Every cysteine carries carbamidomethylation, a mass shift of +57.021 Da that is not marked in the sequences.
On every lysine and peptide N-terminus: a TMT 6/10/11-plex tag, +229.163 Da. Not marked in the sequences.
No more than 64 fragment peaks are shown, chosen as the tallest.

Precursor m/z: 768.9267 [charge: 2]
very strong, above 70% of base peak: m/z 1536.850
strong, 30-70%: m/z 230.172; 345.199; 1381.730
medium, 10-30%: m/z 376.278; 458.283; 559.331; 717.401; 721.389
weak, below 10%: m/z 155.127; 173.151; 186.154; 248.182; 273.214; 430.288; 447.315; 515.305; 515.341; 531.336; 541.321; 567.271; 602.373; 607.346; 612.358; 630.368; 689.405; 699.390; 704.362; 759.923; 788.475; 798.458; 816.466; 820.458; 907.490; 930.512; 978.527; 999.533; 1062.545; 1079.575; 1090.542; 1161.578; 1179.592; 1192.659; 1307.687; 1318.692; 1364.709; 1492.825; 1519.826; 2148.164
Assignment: DITASVNCAK
Conf.: 99%
Could also be: -
PTMs: only the fixed ones; Monoisotopic mass: 1535.8383 Da; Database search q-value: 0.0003; Source protein: Lysozyme C (LYZ, P00698); Protein positions: 105-114; Species: Gallus gallus; Precursor neutral mass: 1535.839 Da; Specificity: one end was not made by the enzyme; Order not fixed by the main ion series: none
Peak assignments:
ion	m/z
tag ion	230.172
b1	345.199
y1	376.278
a2	430.288
y2	447.315
b2	458.283
a3	531.336
b3-H2O	541.321
b3	559.331
a4	602.373
y3	607.346
b4-H2O	612.358
b4	630.368
a5	689.405
b5-H2O	699.390
y4-NH3	704.362
b5	717.401
y4	721.389
precursor-H2O^2+	759.923
a6	788.475
b6-H2O	798.458
b6	816.466
y5	820.458
y6	907.490
b7	930.512
y7	978.527
y8-NH3	1062.545
y8	1079.575
b8	1090.542
b9	1161.578
y9	1192.659
precursor	1536.850

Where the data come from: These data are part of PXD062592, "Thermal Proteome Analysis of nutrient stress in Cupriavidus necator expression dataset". The analysed material came from Cupriavidus necator H16. Cells lysed in urea or heated over a 30–100 °C gradient then lysed; tryptic digestion, TMT-10plex labelling for thermal profiling; nano-LC C18, 300 min gradient; Q Exactive positive mode, top-12 DDA HCD; MaxQuant search. Recorded for this sample: strain: H16; material: cells. Enzymatic digestion was performed using trypsin. Note that the instrument was Q Exactive. Fragment peaks have been charge-reduced to 1+ wherever their charge could be determined.